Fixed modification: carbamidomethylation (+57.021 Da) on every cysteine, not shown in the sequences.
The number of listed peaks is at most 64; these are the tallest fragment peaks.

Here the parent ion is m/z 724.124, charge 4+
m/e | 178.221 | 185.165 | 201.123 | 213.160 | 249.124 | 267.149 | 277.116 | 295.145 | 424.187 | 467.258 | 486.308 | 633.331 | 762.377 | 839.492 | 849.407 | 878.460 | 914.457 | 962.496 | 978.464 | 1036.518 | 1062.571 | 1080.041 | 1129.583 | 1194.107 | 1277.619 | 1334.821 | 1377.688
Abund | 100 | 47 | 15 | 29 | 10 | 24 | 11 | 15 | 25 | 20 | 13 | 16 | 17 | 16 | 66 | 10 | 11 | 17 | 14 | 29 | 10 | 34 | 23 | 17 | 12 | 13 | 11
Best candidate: LVFFEVSPVSFHQVSEVLSEEK(gg)SR
Est. probability: 90%
Modified residues: a diglycine remnant of ubiquitin on K22 | Elemental formula: C131H201N33O41 | Monoisotopic mass: 2892.4658 Da | Explained intensity: 65% | Cleavages seen: 10 of 23 | Protein match: Prolyl 3-hydroxylase OGFOD1 (OGFOD1, Q8N543)
Peak annotations:
a2	185.165
internal-LS	201.123
b2	213.160
internal-FE-CO	249.124
internal-FF-CO	267.149
internal-FE	277.116
internal-FF	295.145
internal-FFE	424.187
y4	633.331
y5	762.377
y6	849.407
y7	962.496
y17++	1036.518
y18++	1080.041
y19++	1129.583
y20++	1194.107
y10	1277.619

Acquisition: Taxonomy: Homo sapiens. Experimental condition: strain: HEK293T; material: cells; genotype: mysterin RING finger mutant (H4014N) overexpression; extract: K-ε-GG ubiquitin remnant peptide enrichment. The digest was prepared with trypsin. Spectra from Orbitrap Fusion Lumos, fragmentation method HCD.